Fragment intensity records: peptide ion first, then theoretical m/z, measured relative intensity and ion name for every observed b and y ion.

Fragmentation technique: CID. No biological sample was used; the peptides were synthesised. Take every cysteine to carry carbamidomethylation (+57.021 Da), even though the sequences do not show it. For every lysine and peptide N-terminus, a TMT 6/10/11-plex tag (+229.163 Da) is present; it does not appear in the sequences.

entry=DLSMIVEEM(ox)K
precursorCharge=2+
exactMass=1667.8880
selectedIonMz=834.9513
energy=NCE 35
345.197:433 (b1)
376.276:254 (y1)
458.281:284 (b2)
523.311:194 (y2)
545.313:403 (b3)
606.314:30 (y8²⁺)
652.354:239 (y3)
662.856:45 (y9²⁺)
676.354:597 (b4)
781.396:403 (y4)
789.438:1000 (b5)
880.465:492 (y5)
888.506:672 (b6)
993.549:224 (y6)
1017.549:463 (b7)
1124.589:149 (y7)
1146.591:507 (b8)
1211.621:224 (y8)
1293.627:75 (b9)
1324.705:119 (y9)
END

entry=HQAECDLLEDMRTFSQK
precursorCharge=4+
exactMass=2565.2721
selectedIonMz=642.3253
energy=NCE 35
248.147:50 (b2²⁺)
283.666:40 (b3²⁺)
348.187:80 (b4²⁺)
367.229:60 (b1)
376.276:70 (y1)
414.555:30 (y8³⁺)
428.203:60 (b5²⁺)
485.716:540 (b6²⁺)
495.288:70 (b2)
498.295:50 (y6²⁺)
504.334:30 (y2)
532.959:30 (y11³⁺)
542.258:590 (b7²⁺)
563.816:530 (y7²⁺)
566.325:70 (b3)
571.301:30 (y12³⁺)
576.606:30 (b12³⁺)
591.366:100 (y3)
598.800:230 (b8²⁺)
610.289:80 (b13³⁺)
621.329:450 (y8²⁺)
624.645:120 (y13³⁺)
663.321:130 (b9²⁺)
667.659:20 (y14³⁺)
685.850:1000 (y9²⁺)
688.322:30 (b15³⁺)
695.367:90 (b4)
720.835:210 (b10²⁺)
731.008:20 (b16³⁺)
734.024:30 (y16³⁺)
738.435:10 (y4)
742.392:840 (y10²⁺)
786.355:20 (b11²⁺)
798.935:240 (y11²⁺)
839.482:20 (y5)
855.398:20 (b5)
856.448:190 (y12²⁺)
864.406:30 (b12²⁺)
914.930:50 (b13²⁺)
936.463:140 (y13²⁺)
970.425:40 (b6)
988.464:40 (b14²⁺)
1000.985:40 (y14²⁺)
1036.503:10 (y15²⁺)
1083.509:30 (b7)
1126.624:20 (y7)
END

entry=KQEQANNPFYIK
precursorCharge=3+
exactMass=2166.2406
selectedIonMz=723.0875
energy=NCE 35
245.184:10 (y2²⁺)
358.247:30 (b2²⁺)
376.276:230 (y1)
422.768:90 (b3²⁺)
448.776:60 (y5²⁺)
486.798:120 (b4²⁺)
489.360:250 (y2)
522.316:70 (b5²⁺)
579.338:210 (b6²⁺)
587.428:40 (b1)
636.359:1000 (b7²⁺)
652.423:320 (y3)
662.367:50 (y9²⁺)
684.885:110 (b8²⁺)
715.487:30 (b2)
758.420:270 (b9²⁺)
799.492:110 (y4)
839.951:170 (b10²⁺)
844.529:30 (b3)
896.544:670 (y5)
972.588:40 (b4)
1010.587:60 (y6)
1043.625:30 (b5)
1124.630:30 (y7)
1157.668:70 (b6)
1195.667:20 (y8)
1271.711:90 (b7)
1323.726:10 (y9)
END

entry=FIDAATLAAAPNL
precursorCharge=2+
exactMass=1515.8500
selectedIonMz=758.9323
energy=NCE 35
246.145:10 (y2)
343.198:570 (y3)
414.235:160 (y4)
485.272:50 (y5)
556.309:70 (y6)
669.393:20 (y7)
747.424:10 (b5)
848.472:30 (b6)
961.556:130 (b7)
1032.593:160 (b8)
1103.630:270 (b9)
1174.667:1000 (b10)
END

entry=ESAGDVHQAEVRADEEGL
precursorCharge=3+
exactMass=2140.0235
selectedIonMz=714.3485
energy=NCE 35
447.209:20 (y4)
463.232:210 (b7²⁺)
517.282:10 (b3)
527.262:320 (b8²⁺)
562.780:110 (b9²⁺)
574.303:20 (b4)
608.794:100 (y11²⁺)
627.302:170 (b10²⁺)
633.273:120 (y6)
676.836:90 (b11²⁺)
677.323:290 (y12²⁺)
689.330:1000 (b5)
726.857:330 (y13²⁺)
754.886:70 (b12²⁺)
784.371:20 (y14²⁺)
788.399:230 (b6)
789.374:140 (y7)
790.405:50 (b13²⁺)
847.918:110 (b14²⁺)
848.400:90 (y16²⁺)
888.442:110 (y8)
891.916:10 (y17²⁺)
912.440:130 (b15²⁺)
925.458:50 (b7)
976.961:120 (b16²⁺)
1005.472:80 (b17²⁺)
1017.485:110 (y9)
1088.522:240 (y10)
1216.580:190 (y11)
END